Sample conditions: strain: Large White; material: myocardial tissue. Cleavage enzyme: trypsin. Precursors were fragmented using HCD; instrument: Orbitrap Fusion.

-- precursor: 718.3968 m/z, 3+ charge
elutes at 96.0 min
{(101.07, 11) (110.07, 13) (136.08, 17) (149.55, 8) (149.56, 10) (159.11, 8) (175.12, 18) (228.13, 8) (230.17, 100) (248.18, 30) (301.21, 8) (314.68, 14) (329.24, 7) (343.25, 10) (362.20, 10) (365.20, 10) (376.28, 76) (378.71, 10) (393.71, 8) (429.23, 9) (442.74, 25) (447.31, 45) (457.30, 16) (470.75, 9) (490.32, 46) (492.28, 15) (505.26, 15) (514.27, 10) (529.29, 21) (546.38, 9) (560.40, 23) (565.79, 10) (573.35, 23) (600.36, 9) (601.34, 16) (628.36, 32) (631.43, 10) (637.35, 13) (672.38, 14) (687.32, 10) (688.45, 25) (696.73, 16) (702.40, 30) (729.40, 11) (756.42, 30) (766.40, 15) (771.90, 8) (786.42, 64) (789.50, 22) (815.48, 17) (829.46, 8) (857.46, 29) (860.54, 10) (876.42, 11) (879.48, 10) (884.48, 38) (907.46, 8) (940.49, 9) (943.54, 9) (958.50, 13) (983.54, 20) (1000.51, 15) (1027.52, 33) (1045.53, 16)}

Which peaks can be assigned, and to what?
{"376.28": "y1", "447.31": "y2", "560.40": "y3", "631.43": "y4", "688.45": "y5", "789.50": "y6", "860.54": "y7", "529.29": "b3", "628.36": "b4", "756.42": "b5", "884.48": "b6", "983.54": "b7", "600.36": "a4", "101.07": "Q immonium", "136.08": "Y immonium", "230.17": "whole tag"}

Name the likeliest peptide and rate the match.
[TMT6plex]-GQNVQQVM[Oxidation]YATGALAK[TMT6plex] [0.99]
Probably co-isolated: [TMT6plex]-LEEAGGATSVQIEM[Oxidation]NK[TMT6plex]/3 at m/z 717.72, with y2 490.32, b3 601.34, y3 637.35, b4 672.38, b5 729.40, y4 766.40, b6 786.42, b7 857.46, y5 879.48, b8 958.50, b9 1045.53